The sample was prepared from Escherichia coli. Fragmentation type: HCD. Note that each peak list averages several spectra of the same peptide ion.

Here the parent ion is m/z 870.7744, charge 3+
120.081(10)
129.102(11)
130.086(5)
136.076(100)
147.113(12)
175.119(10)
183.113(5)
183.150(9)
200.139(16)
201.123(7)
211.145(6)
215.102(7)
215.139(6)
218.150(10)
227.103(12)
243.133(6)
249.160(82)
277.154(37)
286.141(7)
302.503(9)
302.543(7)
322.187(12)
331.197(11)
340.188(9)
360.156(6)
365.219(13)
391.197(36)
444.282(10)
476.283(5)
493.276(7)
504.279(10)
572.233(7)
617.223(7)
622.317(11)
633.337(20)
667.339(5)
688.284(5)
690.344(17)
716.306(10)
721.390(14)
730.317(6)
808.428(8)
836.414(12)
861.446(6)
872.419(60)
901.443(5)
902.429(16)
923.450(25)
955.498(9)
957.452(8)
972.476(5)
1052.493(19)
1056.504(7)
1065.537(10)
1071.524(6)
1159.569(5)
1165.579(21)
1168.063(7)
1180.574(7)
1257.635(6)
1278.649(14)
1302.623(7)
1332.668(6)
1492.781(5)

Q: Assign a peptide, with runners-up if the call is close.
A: YLNLLDYSHNVLLESDVEQFAK [99%]

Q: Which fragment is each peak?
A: immonium F 120.08; y1-H2O 129.10; y1-NH3 130.09; immonium Y 136.08; y1 147.11; y3++ 183.11; y2-H2O 200.14; y2-NH3 201.12; DV internal 215.10; LE-CO internal 215.14; y2 218.15; LE internal 243.13; a2 249.16; b2 277.15; y3 365.22; b3 391.20; a4 476.28; y4 493.28; b4 504.28; y5 622.32; y6 721.39; y7 836.41; y8 923.45; y9 1052.49; y10 1165.58; y11 1278.65; b11 1332.67